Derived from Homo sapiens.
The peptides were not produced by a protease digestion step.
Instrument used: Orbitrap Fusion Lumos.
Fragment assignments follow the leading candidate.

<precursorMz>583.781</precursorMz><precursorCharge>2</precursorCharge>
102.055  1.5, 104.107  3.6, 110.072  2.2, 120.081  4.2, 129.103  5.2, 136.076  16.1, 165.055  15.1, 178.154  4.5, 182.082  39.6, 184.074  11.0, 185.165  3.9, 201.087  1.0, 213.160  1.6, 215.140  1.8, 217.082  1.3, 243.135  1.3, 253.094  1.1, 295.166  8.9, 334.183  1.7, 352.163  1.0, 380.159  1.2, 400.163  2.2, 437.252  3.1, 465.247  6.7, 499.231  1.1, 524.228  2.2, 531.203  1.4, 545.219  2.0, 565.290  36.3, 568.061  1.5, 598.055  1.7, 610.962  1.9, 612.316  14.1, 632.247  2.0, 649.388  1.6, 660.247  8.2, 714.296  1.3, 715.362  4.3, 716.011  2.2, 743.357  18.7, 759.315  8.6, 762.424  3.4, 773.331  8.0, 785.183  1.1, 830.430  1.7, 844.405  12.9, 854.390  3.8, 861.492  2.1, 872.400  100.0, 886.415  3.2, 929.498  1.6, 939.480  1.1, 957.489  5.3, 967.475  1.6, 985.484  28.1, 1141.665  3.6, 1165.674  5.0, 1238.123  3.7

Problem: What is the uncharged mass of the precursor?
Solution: A neutral mass of 1165.547 Da follows from (m/z − 1.00728) × 2.

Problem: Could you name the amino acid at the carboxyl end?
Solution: Residue: tyrosine (Y).

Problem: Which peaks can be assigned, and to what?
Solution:
182.082	y1
295.166	y2
213.160	b2
465.247	b4
612.316	b5
743.357	b6
872.400	b7
985.484	b8
854.390	b7-H2O
967.475	b8-H2O
185.165	a2
437.252	a4
715.362	a6
844.405	a7
957.489	a8
215.140	int EL-CO
243.135	int EL
253.094	int DH
352.163	int VDH
400.163	int DHF
499.231	int VDHF
531.203	int DHFM
545.219	int HFME
102.055	imm E
110.072	imm H
120.081	imm F
136.076	imm Y

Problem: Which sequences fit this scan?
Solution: LVDHFMELY
P(correct): 0.99